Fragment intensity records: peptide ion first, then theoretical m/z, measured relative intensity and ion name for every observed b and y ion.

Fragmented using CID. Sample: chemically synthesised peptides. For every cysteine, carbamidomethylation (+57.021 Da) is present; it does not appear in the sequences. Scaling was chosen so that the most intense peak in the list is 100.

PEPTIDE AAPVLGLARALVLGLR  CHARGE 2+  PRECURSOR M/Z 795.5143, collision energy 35
240.134 (8) <b3>
288.203 (8) <y2>
339.203 (36) <b4>
345.224 (15) <y3>
425.269 (14) <b9 2+>
449.303 (8) <y8 2+>
452.287 (34) <b5>
458.309 (37) <y4>
484.822 (20) <y9 2+>
509.308 (20) <b6>
517.329 (15) <b11 2+>
541.364 (25) <y10 2+>
557.377 (41) <y5>
622.392 (85) <b7>
623.406 (76) <b13 2+>
626.417 (15) <y12 2+>
651.916 (61) <b14 2+>
670.461 (37) <y6>
675.951 (25) <y13 2+>
693.429 (26) <b8>
708.458 (42) <b15 2+>
724.477 (100) <y14 2+>
741.498 (75) <y7>
849.531 (52) <b9>
897.599 (6) <y8>
920.568 (20) <b10>
968.636 (77) <y9>
1033.652 (50) <b11>
1081.720 (7) <y10>
1132.720 (75) <b12>
1138.742 (31) <y11>
1245.804 (42) <b13>
1251.826 (81) <y12>
1302.826 (30) <b14>
1350.894 (2) <y13>
1415.910 (81) <b15>

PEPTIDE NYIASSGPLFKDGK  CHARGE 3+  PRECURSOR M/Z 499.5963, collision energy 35
147.113 (1) <y1>
160.084 (1) <y3 2+>
204.134 (4) <y2>
224.132 (1) <y4 2+>
278.114 (23) <b2>
297.666 (1) <y5 2+>
319.161 (1) <y3>
354.208 (1) <y6 2+>
391.198 (19) <b3>
402.734 (2) <y7 2+>
431.245 (5) <y8 2+>
447.256 (2) <y4>
462.235 (5) <b4>
474.761 (5) <y9 2+>
518.277 (10) <y10 2+>
549.267 (1) <b5>
553.796 (85) <y11 2+>
594.325 (1) <y5>
610.338 (100) <y12 2+>
636.299 (1) <b6>
647.327 (6) <b12 2+>
691.869 (7) <y13 2+>
693.320 (1) <b7>
707.409 (1) <y6>
790.373 (1) <b8>
804.461 (1) <y7>
861.483 (1) <y8>
903.457 (1) <b9>
948.515 (1) <y9>
1035.547 (1) <y10>
1050.526 (1) <b10>

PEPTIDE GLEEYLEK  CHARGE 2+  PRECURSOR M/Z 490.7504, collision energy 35
147.113 (2) <y1>
171.113 (22) <b2>
276.155 (10) <y2>
300.155 (6) <b3>
389.239 (6) <y3>
405.698 (16) <y6 2+>
429.198 (5) <b4>
462.240 (2) <y7 2+>
552.303 (11) <y4>
592.261 (3) <b5>
681.345 (31) <y5>
705.345 (8) <b6>
810.388 (100) <y6>
834.388 (11) <b7>
923.472 (1) <y7>

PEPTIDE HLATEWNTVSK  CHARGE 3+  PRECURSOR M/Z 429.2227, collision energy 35
147.113 (1) <y1>
167.110 (1) <y3 2+>
212.121 (1) <b4 2+>
217.634 (1) <y4 2+>
234.145 (5) <y2>
251.150 (3) <b2>
274.656 (1) <y5 2+>
276.642 (11) <b5 2+>
322.187 (4) <b3>
333.213 (3) <y3>
367.695 (8) <y6 2+>
369.682 (60) <b6 2+>
423.235 (100) <b4>
432.217 (1) <y7 2+>
434.261 (1) <y4>
477.227 (2) <b8 2+>
482.740 (1) <y8 2+>
518.259 (9) <y9 2+>
526.762 (1) <b9 2+>
548.304 (6) <y5>
552.278 (91) <b5>
570.278 (3) <b10 2+>
734.383 (3) <y6>
738.357 (4) <b6>
852.400 (2) <b7>
863.426 (1) <y7>
953.448 (1) <b8>

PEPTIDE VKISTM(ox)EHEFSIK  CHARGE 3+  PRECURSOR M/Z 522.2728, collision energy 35
147.113 (1) <y1>
171.131 (1) <b3 2+>
174.118 (1) <y3 2+>
228.171 (6) <b2>
260.197 (1) <y2>
265.171 (1) <b5 2+>
312.174 (1) <y5 2+>
338.689 (1) <b6 2+>
341.255 (3) <b3>
347.229 (1) <y3>
380.703 (1) <y6 2+>
403.210 (1) <b7 2+>
428.287 (1) <b4>
445.224 (1) <y7 2+>
471.739 (1) <b8 2+>
494.297 (3) <y4>
529.334 (1) <b5>
536.261 (1) <b9 2+>
569.266 (3) <y9 2+>
609.795 (1) <b10 2+>
612.782 (12) <y10 2+>
623.340 (1) <y5>
653.311 (3) <b11 2+>
669.324 (100) <y11 2+>
676.370 (1) <b6>
709.853 (3) <b12 2+>
733.371 (6) <y12 2+>
760.399 (2) <y6>
805.412 (1) <b7>
889.441 (1) <y7>
942.471 (1) <b8>
1036.477 (1) <y8>
1137.525 (1) <y9>
1224.557 (1) <y10>

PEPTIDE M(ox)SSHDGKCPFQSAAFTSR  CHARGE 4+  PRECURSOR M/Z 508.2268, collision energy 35
175.119 (8) <y1>
182.103 (1) <y3 2+>
230.086 (4) <b4 2+>
235.075 (5) <b2>
255.637 (22) <y4 2+>
262.151 (14) <y2>
287.600 (2) <b5 2+>
291.156 (7) <y5 2+>
307.118 (1) <b8 3+>
316.111 (2) <b6 2+>
322.107 (6) <b3>
326.674 (8) <y6 2+>
339.469 (4) <b9 3+>
363.199 (57) <y3>
370.190 (11) <y7 2+>
380.158 (5) <b7 2+>
388.492 (8) <b10 3+>
431.178 (83) <b11 3+>
434.220 (8) <y8 2+>
459.166 (11) <b4>
460.173 (31) <b8 2+>
460.189 (31) <b12 3+>
467.231 (10) <y12 3+>
483.868 (100) <b13 3+>
486.238 (25) <y13 3+>
507.547 (1) <b14 3+>
507.754 (1) <y9 2+>
510.267 (3) <y4>
524.581 (3) <y14 3+>
556.280 (7) <y10 2+>
556.570 (7) <b15 3+>
570.267 (4) <y15 3+>
574.193 (7) <b5>
581.304 (87) <y5>
582.234 (37) <b10 2+>
590.252 (13) <b16 3+>
599.278 (8) <y16 3+>
619.263 (4) <b17 3+>
628.288 (5) <y17 3+>
631.214 (7) <b6>
636.296 (5) <y11 2+>
646.263 (26) <b11 2+>
652.341 (25) <y6>
689.779 (19) <b12 2+>
700.343 (2) <y12 2+>
725.298 (59) <b13 2+>
739.373 (27) <y7>
759.309 (3) <b7>
760.816 (66) <b14 2+>
786.367 (1) <y14 2+>
834.351 (5) <b15 2+>
867.432 (1) <y8>
898.413 (1) <y16 2+>
919.340 (4) <b8>
928.391 (1) <b17 2+>
1014.500 (1) <y9>
1016.392 (1) <b9>

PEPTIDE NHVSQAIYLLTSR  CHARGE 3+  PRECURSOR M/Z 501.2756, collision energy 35
175.119 (11) <y1>
176.092 (3) <b3 2+>
182.103 (1) <y3 2+>
219.608 (2) <b4 2+>
252.109 (1) <b2>
262.151 (26) <y2>
295.187 (9) <y5 2+>
319.156 (8) <b6 2+>
351.178 (3) <b3>
363.199 (71) <y3>
375.698 (53) <b7 2+>
376.719 (40) <y6 2+>
433.261 (8) <y7 2+>
438.210 (4) <b4>
457.230 (95) <b8 2+>
468.779 (11) <y8 2+>
476.283 (84) <y4>
513.772 (49) <b9 2+>
566.268 (5) <b5>
570.314 (100) <b10 2+>
576.325 (8) <y10 2+>
589.367 (33) <y5>
620.838 (69) <b11 2+>
637.305 (39) <b6>
664.354 (12) <b12 2+>
694.388 (8) <y12 2+>
750.389 (34) <b7>
752.430 (51) <y6>
865.514 (1) <y7>
913.453 (18) <b8>
936.551 (1) <y8>
1026.537 (4) <b9>

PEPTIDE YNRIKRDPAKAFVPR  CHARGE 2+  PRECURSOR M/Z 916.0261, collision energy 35
272.172 (1) <y2>
278.114 (1) <b2>
371.240 (1) <y3>
434.215 (1) <b3>
443.269 (1) <y8 2+>
473.764 (1) <b7 2+>
500.782 (1) <y9 2+>
518.309 (1) <y4>
522.291 (1) <b8 2+>
547.299 (1) <b4>
578.833 (1) <y10 2+>
589.346 (2) <y5>
621.857 (1) <b10 2+>
657.375 (1) <b11 2+>
675.394 (4) <b5>
699.422 (2) <y12 2+>
717.441 (1) <y6>
730.910 (1) <b12 2+>
777.473 (5) <y13 2+>
780.444 (6) <b13 2+>
788.478 (1) <y7>
831.495 (9) <b6>
834.494 (1) <y14 2+>
885.531 (100) <y8>
946.522 (28) <b7>
1000.557 (11) <y9>
1043.574 (1) <b8>
1114.612 (1) <b9>
1156.659 (1) <y10>
1242.707 (1) <b10>
1284.754 (1) <y11>
1313.744 (1) <b11>
1397.838 (1) <y12>
1460.812 (1) <b12>
1559.880 (1) <b13>
1656.933 (1) <b14>

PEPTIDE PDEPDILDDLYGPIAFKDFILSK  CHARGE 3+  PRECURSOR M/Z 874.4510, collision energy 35
342.130 (11) <b3>
347.229 (1) <y3>
425.755 (1) <y7 2+>
439.182 (1) <b4>
460.313 (1) <y4>
499.289 (1) <y8 2+>
534.808 (1) <y9 2+>
554.209 (5) <b5>
591.350 (1) <y10 2+>
607.381 (3) <y5>
639.876 (5) <y11 2+>
667.293 (4) <b6>
668.387 (9) <y12 2+>
722.408 (3) <y6>
749.919 (3) <y13 2+>
780.377 (4) <b7>
806.461 (4) <y14 2+>
850.503 (8) <y7>
863.974 (9) <y15 2+>
895.404 (2) <b8>
921.488 (18) <y16 2+>
978.030 (35) <y17 2+>
997.572 (4) <y8>
1010.431 (4) <b9>
1034.572 (10) <y18 2+>
1068.609 (3) <y9>
1081.520 (3) <b19 2+>
1092.085 (8) <y19 2+>
1123.515 (3) <b10>
1138.062 (1) <b20 2+>
1140.612 (100) <y20 2+>
1181.693 (4) <y10>
1194.604 (1) <b21 2+>
1205.133 (13) <y21 2+>
1238.120 (1) <b22 2+>
1262.646 (10) <y22 2+>
1278.746 (3) <y11>
1286.579 (3) <b11>
1335.767 (4) <y12>
1343.600 (2) <b12>
1440.653 (1) <b13>
1498.830 (1) <y13>
1553.737 (1) <b14>
1611.915 (1) <y14>
1624.774 (1) <b15>
1726.941 (1) <y15>
1771.843 (1) <b16>
1841.968 (1) <y16>

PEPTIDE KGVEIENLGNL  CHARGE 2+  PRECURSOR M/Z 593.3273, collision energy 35
186.124 (1) <b2>
246.145 (6) <y2>
264.163 (1) <b5 2+>
285.192 (4) <b3>
303.166 (6) <y3>
385.706 (1) <b7 2+>
414.235 (5) <b4>
416.250 (5) <y4>
442.248 (8) <b8 2+>
470.759 (8) <b9 2+>
527.319 (100) <b5>
527.780 (100) <b10 2+>
530.293 (8) <y5>
656.361 (12) <b6>
659.336 (13) <y6>
770.404 (14) <b7>
772.420 (5) <y7>
883.488 (34) <b8>
901.463 (6) <y8>
940.510 (24) <b9>
1000.531 (1) <y9>
1054.553 (9) <b10>
1057.552 (5) <y10>

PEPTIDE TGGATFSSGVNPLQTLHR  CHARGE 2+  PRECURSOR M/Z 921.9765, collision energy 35
287.135 (1) <b4>
312.178 (11) <y2>
388.183 (3) <b5>
425.262 (11) <y3>
526.310 (40) <y4>
535.251 (4) <b6>
567.823 (3) <y10 2+>
611.339 (4) <y11 2+>
622.283 (2) <b7>
654.368 (23) <y5>
709.315 (3) <b8>
728.389 (14) <y13 2+>
766.337 (4) <b9>
767.452 (5) <y6>
778.913 (12) <y14 2+>
814.431 (5) <y15 2+>
834.921 (3) <b17 2+>
864.505 (100) <y7>
865.405 (67) <b10>
871.453 (4) <y17 2+>
978.548 (96) <y8>
979.448 (65) <b11>
1076.501 (2) <b12>
1077.616 (15) <y9>
1134.638 (44) <y10>
1189.585 (5) <b13>
1221.670 (35) <y11>
1308.702 (51) <y12>
1317.643 (10) <b14>
1418.691 (2) <b15>
1455.770 (15) <y13>
1531.775 (3) <b16>
1556.818 (2) <y14>
1668.834 (12) <b17>

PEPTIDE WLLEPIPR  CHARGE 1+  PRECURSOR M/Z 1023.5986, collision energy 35
300.171 (1) <b2>
413.255 (3) <b3>
482.309 (100) <y4>
542.297 (7) <b4>
611.351 (17) <y5>
639.350 (8) <b5>
724.435 (9) <y6>
752.434 (21) <b6>
837.519 (5) <y7>
849.487 (1) <b7>

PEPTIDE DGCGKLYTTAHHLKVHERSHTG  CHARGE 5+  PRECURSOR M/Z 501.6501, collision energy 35
173.056 (13) <b2>
177.087 (5) <y2>
186.431 (9) <y5 3+>
201.093 (3) <y4 2+>
229.445 (2) <y6 3+>
275.132 (1) <y7 3+>
279.143 (2) <y5 2+>
308.155 (3) <y8 3+>
314.146 (2) <y3>
316.147 (10) <b6 2+>
333.086 (27) <b3>
343.664 (6) <y6 2+>
388.548 (18) <y10 3+>
390.108 (5) <b4>
397.679 (22) <b7 2+>
401.178 (5) <y4>
402.185 (5) <b11 3+>
412.194 (10) <y7 2+>
434.234 (36) <y11 3+>
448.203 (12) <b8 2+>
479.920 (100) <y12 3+>
485.566 (23) <b13 3+>
498.726 (1) <b9 2+>
518.203 (16) <b5>
525.776 (23) <y9 2+>
528.265 (12) <b14 3+>
557.279 (17) <y5>
582.318 (18) <y10 2+>
602.774 (29) <b11 2+>
606.974 (19) <b16 3+>
631.287 (82) <b6>
650.847 (40) <y11 2+>
663.013 (30) <y17 3+>
671.304 (10) <b12 2+>
686.322 (13) <y6>
719.377 (9) <y12 2+>
724.719 (4) <y19 3+>
731.032 (2) <b19 3+>
754.895 (3) <y13 2+>
776.719 (6) <b20 3+>
778.062 (2) <y20 3+>
791.893 (2) <b14 2+>
794.350 (12) <b7>
797.070 (2) <y21 3+>
805.419 (3) <y14 2+>
810.401 (1) <b21 3+>
823.381 (2) <y7>
841.428 (1) <b15 2+>
855.943 (1) <y15 2+>
895.398 (2) <b8>
909.957 (1) <b16 2+>
922.449 (1) <y8>
937.474 (1) <y16 2+>
974.478 (1) <b17 2+>
994.016 (1) <y17 2+>
996.445 (1) <b9>
1050.544 (1) <y9>
1052.529 (1) <b18 2+>
1067.483 (1) <b10>
1086.575 (1) <y19 2+>
1164.574 (1) <b20 2+>
1204.542 (1) <b11>

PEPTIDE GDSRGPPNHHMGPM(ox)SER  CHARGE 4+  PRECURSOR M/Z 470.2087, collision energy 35
173.056 (7) <b2>
175.119 (17) <y1>
196.100 (1) <y3 2+>
208.598 (1) <b4 2+>
237.109 (1) <b5 2+>
260.088 (2) <b3>
285.635 (20) <b6 2+>
304.162 (7) <y2>
306.811 (2) <b9 3+>
318.145 (52) <y5 2+>
334.162 (13) <b7 2+>
346.655 (23) <y6 2+>
366.492 (14) <y9 3+>
391.183 (75) <b8 2+>
391.194 (75) <y3>
396.177 (8) <b11 3+>
404.506 (11) <y10 3+>
412.175 (69) <y7 2+>
415.184 (40) <b12 3+>
416.189 (19) <b4>
436.857 (8) <y11 3+>
459.712 (28) <b9 2+>
473.210 (1) <b5>
480.705 (14) <y8 2+>
488.215 (5) <y13 3+>
496.547 (55) <b14 3+>
525.558 (5) <b15 3+>
528.242 (73) <b10 2+>
538.229 (19) <y4>
540.249 (8) <y14 3+>
549.234 (40) <y9 2+>
568.572 (14) <b16 3+>
569.260 (53) <y15 3+>
570.263 (59) <b6>
593.762 (23) <b11 2+>
606.256 (27) <y10 2+>
607.602 (18) <y16 3+>
622.273 (100) <b12 2+>
635.282 (12) <y5>
654.782 (84) <y11 2+>
667.316 (3) <b7>
670.799 (1) <b13 2+>
692.303 (10) <y6>
703.309 (2) <y12 2+>
731.819 (2) <y13 2+>
744.317 (3) <b14 2+>
781.359 (3) <b8>
823.344 (3) <y7>
910.899 (1) <y16 2+>
918.418 (3) <b9>
960.403 (1) <y8>
1055.477 (1) <b10>